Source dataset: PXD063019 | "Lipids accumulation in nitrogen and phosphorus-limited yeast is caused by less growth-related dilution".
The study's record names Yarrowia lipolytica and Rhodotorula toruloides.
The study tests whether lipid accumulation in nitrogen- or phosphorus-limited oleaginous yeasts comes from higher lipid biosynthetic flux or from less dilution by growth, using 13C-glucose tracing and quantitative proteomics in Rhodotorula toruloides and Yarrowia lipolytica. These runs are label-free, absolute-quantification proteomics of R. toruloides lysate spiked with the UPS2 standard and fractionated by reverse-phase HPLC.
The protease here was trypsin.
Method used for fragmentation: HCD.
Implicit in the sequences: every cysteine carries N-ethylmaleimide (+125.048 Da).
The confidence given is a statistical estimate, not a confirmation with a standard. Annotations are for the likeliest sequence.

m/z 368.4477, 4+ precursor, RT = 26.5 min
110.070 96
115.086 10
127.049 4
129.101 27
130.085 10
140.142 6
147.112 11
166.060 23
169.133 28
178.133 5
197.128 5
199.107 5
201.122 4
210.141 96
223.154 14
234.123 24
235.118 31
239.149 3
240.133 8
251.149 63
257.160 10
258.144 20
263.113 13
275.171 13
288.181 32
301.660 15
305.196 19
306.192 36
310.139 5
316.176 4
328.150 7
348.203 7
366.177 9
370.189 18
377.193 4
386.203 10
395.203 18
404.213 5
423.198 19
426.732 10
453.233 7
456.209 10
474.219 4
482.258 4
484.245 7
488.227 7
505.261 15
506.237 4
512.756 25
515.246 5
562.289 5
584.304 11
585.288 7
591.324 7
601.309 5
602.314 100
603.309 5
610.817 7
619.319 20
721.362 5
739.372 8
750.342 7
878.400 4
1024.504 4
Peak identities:
y1 147.11
y2 275.17
y3 404.21
y4 505.26
y5 602.31
y5^2 301.66
y6 739.37
y6^2 370.19
y7^2 426.73
y8^2 484.25
y9 1024.50
y9^2 512.76
y10^2 562.29
y11^2 610.82
y12^3 453.23
b2 251.15
b3 348.20
b6 619.32
y1-H2O 129.10
y1-NH3 130.09
y2-H2O 257.16
y2-NH3 258.14
y3-H2O 386.20
y5-H2O 584.30
y5-NH3 585.29
y6-H2O 721.36
b6-H2O 601.31
a2 223.15
a6 591.32
internal PV-CO 169.13
internal PV 197.13
internal PT 199.11
internal HP 235.12
internal PTE-H2O 310.14
internal PTE 328.15
internal DLH 366.18
internal GDLH 423.20
internal PTEQ 456.21
internal PVGDL 482.26
immonium H 110.07
Plausible peptides:
* IHPVGDLHPTEQK (almost certain)
PTMs: none | Explained intensity: 66% | Cleavages seen: 12 of 12 | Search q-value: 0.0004 | Measured neutral mass: 1469.762 Da | Order not shown by the fragments: none